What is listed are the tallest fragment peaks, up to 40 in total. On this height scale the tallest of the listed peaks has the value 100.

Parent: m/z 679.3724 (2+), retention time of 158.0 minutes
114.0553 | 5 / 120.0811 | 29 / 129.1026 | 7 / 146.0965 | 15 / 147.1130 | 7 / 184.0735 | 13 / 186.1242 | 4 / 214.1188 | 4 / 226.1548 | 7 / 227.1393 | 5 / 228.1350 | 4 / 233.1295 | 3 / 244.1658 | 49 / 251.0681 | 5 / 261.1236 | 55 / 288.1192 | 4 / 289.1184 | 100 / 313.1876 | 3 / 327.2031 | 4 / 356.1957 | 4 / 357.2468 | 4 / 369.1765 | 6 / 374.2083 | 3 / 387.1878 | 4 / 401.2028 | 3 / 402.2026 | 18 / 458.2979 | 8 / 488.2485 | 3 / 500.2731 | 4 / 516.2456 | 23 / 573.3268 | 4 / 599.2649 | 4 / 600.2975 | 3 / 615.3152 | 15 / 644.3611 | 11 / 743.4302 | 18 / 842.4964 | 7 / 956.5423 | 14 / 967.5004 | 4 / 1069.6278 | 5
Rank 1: (+26)-FDINVVADTLPK [fairly high]
Monoisotopic mass: 1356.7289 Da; Error: +1.0 ppm; Bonds covered: 10 of 11; Protein match: Uncharacterized protein (D9Q98_010584, A0A9D4TQP5); Species: Chlorella vulgaris; Precursor neutral mass: 1356.730 Da; Order not shown by the fragments: F1-D2
Interpreted peaks: immonium F at 120.0811; y1-H2O at 129.1026; a1 at 146.0965; y1 at 147.1130; internal-NV-CO at 186.1242; internal-NV at 214.1188; y2-H2O at 226.1548; y2-NH3 at 227.1393; internal-IN at 228.1350; y2 at 244.1658; a2 at 261.1236; internal-ADT at 288.1192; b2 at 289.1184; internal-NVV at 313.1876; internal-INV at 327.2031; y3 at 357.2468; a3 at 374.2083; internal-VADT at 387.1878; internal-ADTL at 401.2028; b3 at 402.2026; y4 at 458.2979; a4 at 488.2485; b4 at 516.2456; y5 at 573.3268; b5 at 615.3152; y6 at 644.3611; y7 at 743.4302; y8 at 842.4964; y9 at 956.5423; y10 at 1069.6278

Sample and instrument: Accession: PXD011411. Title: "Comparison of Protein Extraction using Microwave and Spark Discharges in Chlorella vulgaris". The biological material was derived from Chlorella vulgaris. The sample: material: whole cells; treatment: spark discharge; extract: pellet; time: directly processed. Proteolytic enzyme: trypsin. Spectra from Q Exactive, fragmentation method HCD.